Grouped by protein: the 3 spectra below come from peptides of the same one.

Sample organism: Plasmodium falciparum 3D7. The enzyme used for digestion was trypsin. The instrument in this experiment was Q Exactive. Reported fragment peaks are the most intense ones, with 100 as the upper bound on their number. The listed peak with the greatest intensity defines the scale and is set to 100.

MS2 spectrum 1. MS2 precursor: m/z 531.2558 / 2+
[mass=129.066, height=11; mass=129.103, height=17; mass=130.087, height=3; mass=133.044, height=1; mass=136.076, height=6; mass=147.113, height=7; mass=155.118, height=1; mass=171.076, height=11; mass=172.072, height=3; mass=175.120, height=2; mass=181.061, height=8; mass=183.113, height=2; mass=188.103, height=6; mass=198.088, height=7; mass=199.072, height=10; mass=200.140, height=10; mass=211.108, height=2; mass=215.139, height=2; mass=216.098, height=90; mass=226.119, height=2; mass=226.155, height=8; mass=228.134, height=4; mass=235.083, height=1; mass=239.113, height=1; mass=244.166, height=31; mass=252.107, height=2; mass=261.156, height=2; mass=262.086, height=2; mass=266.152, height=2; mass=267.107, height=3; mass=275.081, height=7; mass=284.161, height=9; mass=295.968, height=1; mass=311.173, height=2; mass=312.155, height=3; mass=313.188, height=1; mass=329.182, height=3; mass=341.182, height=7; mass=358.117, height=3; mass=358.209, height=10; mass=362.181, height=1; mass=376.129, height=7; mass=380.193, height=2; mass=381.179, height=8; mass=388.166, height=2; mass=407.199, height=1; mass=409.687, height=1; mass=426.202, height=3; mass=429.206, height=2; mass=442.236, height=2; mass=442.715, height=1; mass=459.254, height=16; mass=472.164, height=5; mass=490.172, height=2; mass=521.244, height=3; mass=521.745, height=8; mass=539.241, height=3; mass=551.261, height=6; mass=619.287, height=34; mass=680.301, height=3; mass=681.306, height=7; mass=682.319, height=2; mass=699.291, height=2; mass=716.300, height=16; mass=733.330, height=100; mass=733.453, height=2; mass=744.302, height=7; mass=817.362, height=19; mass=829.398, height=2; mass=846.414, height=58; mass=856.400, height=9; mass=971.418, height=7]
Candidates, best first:
1) TNINC(cam)TNPK: 0.99
Peak identities:
y6+	733.33
b2+	216.10
y7+	846.41
y5+	619.29
y2+	244.17
y1-H2O+	129.10
y6-NH3+	716.30
y4+	459.25
b2-NH3+	199.07
y3+	358.21
int NI-CO	200.14
y2-H2O+	226.16
int NC(cam)	275.08
int NC(cam)T	376.13
b2-H2O+	198.09
y3-NH3+	341.18
y1+	147.11
a2+	188.10
int NI	228.13
int NC(cam)T-H2O	358.12
b3+	329.18
b3-NH3+	312.16
b4-NH3+	426.20
y1-NH3+	130.09
int INC(cam)	388.17
b3-H2O+	311.17
int C(cam)T	262.09
int NC(cam)TN	490.17
imm C(cam)	133.04

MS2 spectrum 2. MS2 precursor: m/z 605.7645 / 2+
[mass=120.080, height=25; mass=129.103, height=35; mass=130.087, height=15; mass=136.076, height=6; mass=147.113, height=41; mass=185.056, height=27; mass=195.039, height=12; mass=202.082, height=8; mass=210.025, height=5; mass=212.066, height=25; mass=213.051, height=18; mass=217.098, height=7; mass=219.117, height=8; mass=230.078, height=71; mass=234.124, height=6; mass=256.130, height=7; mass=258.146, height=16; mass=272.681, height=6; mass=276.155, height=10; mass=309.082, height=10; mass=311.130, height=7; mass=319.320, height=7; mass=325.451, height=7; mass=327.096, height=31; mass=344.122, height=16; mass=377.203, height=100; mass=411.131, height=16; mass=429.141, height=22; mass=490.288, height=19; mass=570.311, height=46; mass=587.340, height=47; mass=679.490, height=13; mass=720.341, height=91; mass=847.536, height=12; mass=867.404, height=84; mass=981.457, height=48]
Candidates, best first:
1) DNNFDDITEK: 0.99
Peak identities:
y3+	377.20
y6+	720.34
y7+	867.40
b2+	230.08
y8+	981.46
y1+	147.11
y1-H2O+	129.10
b3-NH3+	327.10
imm F	120.08
b2-H2O+	212.07
y4+	490.29
b2-NH3+	213.05
y2-H2O+	258.15
b3+	344.12
y1-NH3+	130.09
y2+	276.16
a2+	202.08

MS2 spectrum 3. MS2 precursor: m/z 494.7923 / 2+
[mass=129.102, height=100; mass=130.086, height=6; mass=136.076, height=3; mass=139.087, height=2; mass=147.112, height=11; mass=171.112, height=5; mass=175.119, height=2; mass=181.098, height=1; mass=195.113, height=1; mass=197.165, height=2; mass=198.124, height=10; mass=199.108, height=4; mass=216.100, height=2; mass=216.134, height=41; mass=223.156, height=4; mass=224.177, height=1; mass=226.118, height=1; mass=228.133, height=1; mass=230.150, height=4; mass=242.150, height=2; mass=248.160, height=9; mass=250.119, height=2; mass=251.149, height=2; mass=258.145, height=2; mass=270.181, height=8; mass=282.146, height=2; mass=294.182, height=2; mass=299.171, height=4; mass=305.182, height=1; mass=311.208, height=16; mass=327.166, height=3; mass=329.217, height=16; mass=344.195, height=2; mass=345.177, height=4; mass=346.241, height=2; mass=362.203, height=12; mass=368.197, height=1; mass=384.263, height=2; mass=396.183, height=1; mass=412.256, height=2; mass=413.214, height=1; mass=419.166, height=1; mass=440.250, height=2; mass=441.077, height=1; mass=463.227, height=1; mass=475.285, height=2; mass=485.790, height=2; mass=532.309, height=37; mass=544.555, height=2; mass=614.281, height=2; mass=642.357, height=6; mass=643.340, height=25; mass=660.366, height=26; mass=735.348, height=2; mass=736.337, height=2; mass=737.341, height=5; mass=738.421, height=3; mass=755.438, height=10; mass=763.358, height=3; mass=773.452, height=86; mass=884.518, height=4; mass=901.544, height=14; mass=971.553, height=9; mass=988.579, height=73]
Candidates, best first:
1) SKLQGLNTK: 0.99
Peak identities:
y1-H2O+	129.10
y7+	773.45
prec+	988.58
b2+	216.13
y5+	532.31
y6+	660.37
y6-NH3+	643.34
b3-H2O+	311.21
b3+	329.22
y8+	901.54
y3+	362.20
y1+	147.11
y7-H2O+	755.44
b2-H2O+	198.12
y2+	248.16
y1-NH3+	130.09
y6-H2O+	642.36
int GL	171.11
y3-NH3+	345.18
b2-NH3+	199.11
y2-H2O+	230.15
y8-NH3+	884.52
int LQG	299.17
int LQ	242.15
y3-H2O+	344.20
int NT	216.10
y4+	475.29
y5-NH3++	258.15
b4-NH3+	440.25
prec-H2O++	485.79
int LQGL	412.26
int LN	228.13
int QGLN	413.21

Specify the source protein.
Uncharacterized protein (PF3D7_0822900, Q8IB63).

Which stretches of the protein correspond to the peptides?
DNNFDDITEK (536-545), TNINCTNPK (682-690), SKLQGLNTK (900-908).

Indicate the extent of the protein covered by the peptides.
2% of the sequence (28 out of 1176 residues).